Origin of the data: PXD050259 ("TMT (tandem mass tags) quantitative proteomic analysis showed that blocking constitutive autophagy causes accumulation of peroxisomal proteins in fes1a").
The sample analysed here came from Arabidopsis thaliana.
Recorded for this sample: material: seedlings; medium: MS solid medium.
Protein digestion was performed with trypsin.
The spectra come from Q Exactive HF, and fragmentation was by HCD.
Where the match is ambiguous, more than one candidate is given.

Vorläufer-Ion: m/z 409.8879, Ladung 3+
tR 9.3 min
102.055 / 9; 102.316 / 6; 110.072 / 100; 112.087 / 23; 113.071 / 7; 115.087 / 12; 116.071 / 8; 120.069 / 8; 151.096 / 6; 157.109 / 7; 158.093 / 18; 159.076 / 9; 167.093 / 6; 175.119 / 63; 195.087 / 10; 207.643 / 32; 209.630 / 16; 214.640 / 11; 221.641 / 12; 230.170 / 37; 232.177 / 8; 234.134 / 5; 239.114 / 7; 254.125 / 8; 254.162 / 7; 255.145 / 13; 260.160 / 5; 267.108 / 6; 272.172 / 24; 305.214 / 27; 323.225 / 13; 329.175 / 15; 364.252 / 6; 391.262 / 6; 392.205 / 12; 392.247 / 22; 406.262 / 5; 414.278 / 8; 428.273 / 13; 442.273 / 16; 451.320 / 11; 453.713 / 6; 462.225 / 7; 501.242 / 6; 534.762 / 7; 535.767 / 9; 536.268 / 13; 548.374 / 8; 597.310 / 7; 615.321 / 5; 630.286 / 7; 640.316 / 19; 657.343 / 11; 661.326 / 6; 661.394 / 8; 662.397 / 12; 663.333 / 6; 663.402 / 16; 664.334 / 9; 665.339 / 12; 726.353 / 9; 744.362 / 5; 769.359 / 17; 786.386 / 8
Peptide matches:
1. (tmtpro)-HEGGDRPR (confidence 0.98)
Mods: a TMTpro tag on the N-terminus; Chemical formula: C44[13C]7H83N17[15N]2O16; Precursor error: -1.8 ppm; Backbone bonds with an ion: 5 of 7
Ion assignments: immonium E at 102.055, immonium H at 110.072, immonium R-NH3 at 112.087, y1-H2O at 157.109, y1-NH3 at 158.093, y1 at 175.119, y3(2+) at 214.640, b1(2+) at 221.641, y2-H2O at 254.162, y2-NH3 at 255.145, y2 at 272.172, cleaved tag at 305.214, y6(2+) at 329.175, a1 at 414.278, y3 at 428.273, b1 at 442.273, y6-NH3 at 640.316, y6 at 657.343, y7-NH3 at 769.359, y7 at 786.386